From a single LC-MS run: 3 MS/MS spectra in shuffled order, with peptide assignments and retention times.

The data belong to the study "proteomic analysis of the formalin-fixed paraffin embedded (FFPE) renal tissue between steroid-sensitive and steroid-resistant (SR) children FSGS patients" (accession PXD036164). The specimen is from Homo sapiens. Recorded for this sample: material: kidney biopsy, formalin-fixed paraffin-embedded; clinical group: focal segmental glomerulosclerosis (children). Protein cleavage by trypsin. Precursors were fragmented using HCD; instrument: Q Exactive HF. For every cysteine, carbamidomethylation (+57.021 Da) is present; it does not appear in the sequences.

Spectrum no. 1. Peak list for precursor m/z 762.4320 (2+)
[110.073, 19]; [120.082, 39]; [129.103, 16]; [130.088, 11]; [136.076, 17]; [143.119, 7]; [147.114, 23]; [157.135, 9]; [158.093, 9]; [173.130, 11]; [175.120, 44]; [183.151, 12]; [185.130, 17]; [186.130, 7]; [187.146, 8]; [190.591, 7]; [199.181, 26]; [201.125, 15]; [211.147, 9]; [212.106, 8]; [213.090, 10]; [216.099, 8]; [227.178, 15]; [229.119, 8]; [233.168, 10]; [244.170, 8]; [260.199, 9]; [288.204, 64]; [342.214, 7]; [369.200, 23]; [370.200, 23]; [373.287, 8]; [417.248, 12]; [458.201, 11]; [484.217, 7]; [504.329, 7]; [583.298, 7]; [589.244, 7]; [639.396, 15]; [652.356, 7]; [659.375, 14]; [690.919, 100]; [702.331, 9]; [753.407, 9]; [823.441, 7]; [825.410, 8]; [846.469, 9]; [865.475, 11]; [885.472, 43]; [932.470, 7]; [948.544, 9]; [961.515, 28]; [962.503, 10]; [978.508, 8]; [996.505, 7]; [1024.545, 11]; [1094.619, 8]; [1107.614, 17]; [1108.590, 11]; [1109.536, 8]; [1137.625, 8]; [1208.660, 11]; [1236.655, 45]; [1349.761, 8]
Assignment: (fo)-DILLRPELEELR 85%
Peak labels: y1-NH3 (158.093) | y1 (175.120) | int. IL-CO (199.181) | int. IL (227.178) | a2 (229.119) | y2 (288.204) | b3 (370.200) | y3 (417.248) | y5 (659.375) | y11 2+ (690.919) | b7 (865.475) | y7 (885.472) | y8-NH3 (1024.545) | b9 (1107.614) | y9-NH3 (1137.625) | a10 (1208.660) | b10 (1236.655)
Eluted at 58.4 min

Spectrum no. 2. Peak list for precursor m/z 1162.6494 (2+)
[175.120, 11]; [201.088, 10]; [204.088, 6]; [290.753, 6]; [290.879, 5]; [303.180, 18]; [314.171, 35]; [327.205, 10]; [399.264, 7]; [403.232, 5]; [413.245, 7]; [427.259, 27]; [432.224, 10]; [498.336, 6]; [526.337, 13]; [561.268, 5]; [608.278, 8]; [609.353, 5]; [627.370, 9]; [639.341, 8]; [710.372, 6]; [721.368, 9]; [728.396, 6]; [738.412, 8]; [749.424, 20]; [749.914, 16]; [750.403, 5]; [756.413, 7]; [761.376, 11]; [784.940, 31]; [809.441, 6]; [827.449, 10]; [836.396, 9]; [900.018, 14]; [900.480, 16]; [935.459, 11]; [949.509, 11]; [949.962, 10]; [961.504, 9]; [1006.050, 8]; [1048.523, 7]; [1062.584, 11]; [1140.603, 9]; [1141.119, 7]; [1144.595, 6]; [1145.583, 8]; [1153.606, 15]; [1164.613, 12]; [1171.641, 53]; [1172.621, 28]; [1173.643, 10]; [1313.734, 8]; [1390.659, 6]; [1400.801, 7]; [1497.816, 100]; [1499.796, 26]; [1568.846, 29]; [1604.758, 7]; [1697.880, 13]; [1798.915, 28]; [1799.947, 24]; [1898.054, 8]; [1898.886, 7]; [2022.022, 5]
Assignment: AELLVTEAPSK(me)PITVTVEEQR 90%
Peak labels: y1 (175.120) | b2 (201.088) | y2 (303.180) | b3 (314.171) | int. PSK(me) (327.205) | a4 (399.264) | b4 (427.259) | y3 (432.224) | y4 (561.268) | b6-H2O (609.353) | b6 (627.370) | b7-H2O (738.412) | y13 2+ (749.424) | b7 (756.413) | y6 (761.376) | y14 2+ (784.940) | b8-H2O (809.441) | b8 (827.449) | y17 2+ (949.509) | y8 (961.504) | y18 2+ (1006.050) | y19 2+ (1062.584) | y10-H2O (1153.606) | y10 (1171.641) | y11 (1313.734) | y12 (1400.801) | y13 (1497.816) | y14 (1568.846) | y15 (1697.880) | y17 (1898.054)
Eluted at 35.0 min

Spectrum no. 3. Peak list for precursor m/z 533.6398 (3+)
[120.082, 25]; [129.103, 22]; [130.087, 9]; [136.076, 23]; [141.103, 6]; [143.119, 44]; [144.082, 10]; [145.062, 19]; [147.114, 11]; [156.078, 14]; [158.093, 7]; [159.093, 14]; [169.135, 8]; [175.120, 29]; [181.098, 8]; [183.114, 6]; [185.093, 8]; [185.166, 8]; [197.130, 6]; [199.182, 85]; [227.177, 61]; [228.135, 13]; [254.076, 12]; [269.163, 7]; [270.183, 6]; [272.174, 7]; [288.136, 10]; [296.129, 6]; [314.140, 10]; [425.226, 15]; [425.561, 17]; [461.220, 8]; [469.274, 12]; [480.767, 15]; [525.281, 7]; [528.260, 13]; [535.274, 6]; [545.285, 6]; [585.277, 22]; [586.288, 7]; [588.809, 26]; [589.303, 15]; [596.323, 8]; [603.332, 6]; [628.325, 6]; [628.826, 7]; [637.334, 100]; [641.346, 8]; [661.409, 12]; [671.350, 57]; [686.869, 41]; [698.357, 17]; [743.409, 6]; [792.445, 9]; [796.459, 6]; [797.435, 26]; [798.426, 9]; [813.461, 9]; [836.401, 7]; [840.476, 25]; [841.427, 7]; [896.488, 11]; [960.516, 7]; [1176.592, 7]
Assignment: LIVPSEFK(me)PTSPNR 90%
Peak labels: immonium F (120.082) | y1-NH3 (158.093) | int. VP-CO (169.135) | y1 (175.120) | int. PS (185.093) | int. VP (197.130) | a2 (199.182) | b2 (227.177) | y11 3+ (425.226) | y11 3+ isotope (425.561) | y8 2+ (480.767) | y9 2+ (545.285) | y10 2+ (588.809) | y11-H2O 2+ (628.325) | y11-NH3 2+ (628.826) | y11 2+ (637.334) | y6 (671.350) | y12 2+ (686.869) | y13 2+ (743.409) | y7 (813.461) | y8 (960.516) | y10 (1176.592)
Eluted at 25.9 min